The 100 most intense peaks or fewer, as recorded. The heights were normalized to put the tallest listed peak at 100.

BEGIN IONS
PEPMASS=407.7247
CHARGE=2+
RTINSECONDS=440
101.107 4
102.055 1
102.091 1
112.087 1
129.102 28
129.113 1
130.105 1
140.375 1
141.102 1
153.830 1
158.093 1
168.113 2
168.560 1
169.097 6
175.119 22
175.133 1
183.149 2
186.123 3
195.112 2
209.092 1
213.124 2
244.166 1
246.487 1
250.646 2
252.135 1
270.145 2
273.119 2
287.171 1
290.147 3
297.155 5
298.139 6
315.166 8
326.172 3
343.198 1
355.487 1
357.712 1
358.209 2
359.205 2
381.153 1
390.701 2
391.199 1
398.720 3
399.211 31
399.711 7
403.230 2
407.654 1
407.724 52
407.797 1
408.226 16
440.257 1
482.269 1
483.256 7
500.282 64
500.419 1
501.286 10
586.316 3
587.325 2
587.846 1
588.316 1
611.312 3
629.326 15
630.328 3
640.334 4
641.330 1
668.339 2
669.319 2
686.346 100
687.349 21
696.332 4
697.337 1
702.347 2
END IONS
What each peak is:
  175.119 y1+
  290.147 y2+
  403.230 y3+
  500.282 y4+
  250.646 y4++
  629.326 y5+
  686.346 y6+
  186.123 b2+
  315.166 b3+
  640.334 b6+
  158.093 y1-NH3+
  273.119 y2-NH3+
  482.269 y4-H2O+
  483.256 y4-NH3+
  611.312 y5-H2O+
  668.339 y6-H2O+
  669.319 y6-NH3+
  168.113 b2-H2O+
  169.097 b2-NH3+
  297.155 b3-H2O+
  298.139 b3-NH3+
  101.107 a1+
  287.171 a3+
  398.720 prec-H2O++
  399.211 prec-NH3++
  407.724 prec++
  326.172 int(PID)
  102.055 immonium E
  112.087 immonium R-NH3
  129.113 immonium R
  399.711 prec-NH3++ iso1
  408.226 prec++ iso1
  501.286 y4+ iso1
  630.328 y5+ iso1
  687.349 y6+ iso1
Proposed peptides:
#1 KGEPIDR (prob. 99%)
Mods: none
Chemical formula: C34H59N11O12
Calculated monoisotopic mass: 813.4345 Da
Mass error: +0.5 ppm
Intensity explained: 84%
Cleavages seen: 6 of 6
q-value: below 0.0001
Protein: Small ribosomal subunit protein bS21 (rpsU, B2UNE2)
Residues: 8-14
Residues the ladder does not order: none

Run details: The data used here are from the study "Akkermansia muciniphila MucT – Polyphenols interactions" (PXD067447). The sample originates from Akkermansia muciniphila ATCC BAA-835. The protease used was trypsin. Run on Orbitrap Exploris 480, fragmented with HCD.